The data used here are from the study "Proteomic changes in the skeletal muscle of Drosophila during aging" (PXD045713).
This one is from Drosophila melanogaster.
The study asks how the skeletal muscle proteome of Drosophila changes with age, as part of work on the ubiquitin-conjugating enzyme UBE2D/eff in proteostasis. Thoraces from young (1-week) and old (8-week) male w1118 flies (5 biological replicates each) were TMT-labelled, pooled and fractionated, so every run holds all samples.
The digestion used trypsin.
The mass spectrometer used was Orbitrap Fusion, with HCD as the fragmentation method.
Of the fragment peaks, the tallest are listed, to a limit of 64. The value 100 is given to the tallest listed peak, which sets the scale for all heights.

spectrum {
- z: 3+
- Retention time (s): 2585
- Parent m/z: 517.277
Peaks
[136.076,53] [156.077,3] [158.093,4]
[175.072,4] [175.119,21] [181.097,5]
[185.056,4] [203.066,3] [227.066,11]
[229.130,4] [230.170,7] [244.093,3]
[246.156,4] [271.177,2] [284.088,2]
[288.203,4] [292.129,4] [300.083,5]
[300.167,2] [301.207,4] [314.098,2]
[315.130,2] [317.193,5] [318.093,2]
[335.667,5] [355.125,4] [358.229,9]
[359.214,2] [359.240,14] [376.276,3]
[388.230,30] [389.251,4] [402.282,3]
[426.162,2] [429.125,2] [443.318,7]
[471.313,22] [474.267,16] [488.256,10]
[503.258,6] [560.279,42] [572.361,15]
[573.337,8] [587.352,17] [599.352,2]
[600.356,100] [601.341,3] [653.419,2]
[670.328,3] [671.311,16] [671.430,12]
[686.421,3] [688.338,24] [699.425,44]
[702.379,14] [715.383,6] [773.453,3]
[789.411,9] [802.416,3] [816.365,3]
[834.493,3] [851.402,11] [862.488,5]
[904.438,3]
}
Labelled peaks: immonium Y = 136.076 | y1-NH3 = 158.093 | y1 = 175.119 | y2-NH3 = 229.130 | intact tag = 230.170 | GDA internal = 244.093 | y2 = 246.156 | YQ internal = 292.129 | y3-NH3 = 300.167 | b1 = 301.207 | GDAA internal = 315.130 | y3 = 317.193 | y7-H2O^2 = 335.667 | b2 = 358.229 | y4 = 388.230 | a3 = 443.318 | b3 = 471.313 | y5 = 503.258 | y6 = 560.279 | a4 = 572.361 | b4 = 600.356 | y7-H2O = 670.328 | y7-NH3 = 671.311 | a5 = 671.430 | y7 = 688.338 | b5 = 699.425 | a6 = 834.493 | y8 = 851.402 | b6 = 862.488
Assignment: [TMT6plex]-AGLEVYQGDAAAR, confident, 99%
Elemental formula: C64[13C]4H109N18[15N]O22
Bond coverage: 12 of 12
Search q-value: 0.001
Precursor neutral mass: 1548.809 Da